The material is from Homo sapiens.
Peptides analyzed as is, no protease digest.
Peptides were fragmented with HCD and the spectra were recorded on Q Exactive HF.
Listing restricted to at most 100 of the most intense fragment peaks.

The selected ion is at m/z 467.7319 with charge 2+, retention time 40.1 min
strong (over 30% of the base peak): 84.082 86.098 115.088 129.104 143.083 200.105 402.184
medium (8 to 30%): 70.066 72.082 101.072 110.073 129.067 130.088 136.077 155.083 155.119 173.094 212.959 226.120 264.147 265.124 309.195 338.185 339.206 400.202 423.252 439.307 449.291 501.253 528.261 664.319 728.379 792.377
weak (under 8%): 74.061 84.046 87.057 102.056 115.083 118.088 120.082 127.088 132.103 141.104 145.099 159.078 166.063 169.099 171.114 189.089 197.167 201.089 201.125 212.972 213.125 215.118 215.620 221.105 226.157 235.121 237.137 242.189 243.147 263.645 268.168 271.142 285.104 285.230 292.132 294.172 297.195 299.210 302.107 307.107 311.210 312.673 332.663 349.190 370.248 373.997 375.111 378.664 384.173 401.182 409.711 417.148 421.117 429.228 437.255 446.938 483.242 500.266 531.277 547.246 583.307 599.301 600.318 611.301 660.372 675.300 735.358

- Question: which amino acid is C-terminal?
  The residue is valine (V).

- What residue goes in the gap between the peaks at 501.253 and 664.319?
  Observed 163.066, residue mass 163.063, matched to tyrosine (Y).

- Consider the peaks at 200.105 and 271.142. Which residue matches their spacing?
  The distance between the peaks is 71.037, which fits the residue mass of alanine (A), 71.037.

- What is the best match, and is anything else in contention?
  AAGAYVHM(ox)V
Confidence in the match: 0.99
Next best: none

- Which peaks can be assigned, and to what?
  115.09,a2
143.08,b2
402.18,y3
200.11,b3
72.08,immonium V
110.07,immonium H
338.19,y3-CH4SO
136.08,immonium Y
501.25,y4
792.38,y7
728.38,y7-CH4SO
265.12,y2
400.20,internal YVH
664.32,y5
243.15,a4
292.13,internal GAY
332.66,y5(2+)
600.32,y5-CH4SO
271.14,b4
437.26,y4-CH4SO
201.13,y2-CH4SO
384.17,y3-H2O
118.09,y1
483.24,y4-H2O
735.36,y6
547.25,internal YVHM(ox)

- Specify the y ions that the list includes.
  y1, y2, y3, y4, y5, y6 and y7.

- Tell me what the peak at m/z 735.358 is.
  m/z 735.358 is assigned as y6, that is, the last 6 residues (AYVHMV), charge 1+.

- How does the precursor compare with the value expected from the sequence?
  Calc. m/z 467.7262, error +12.2 ppm.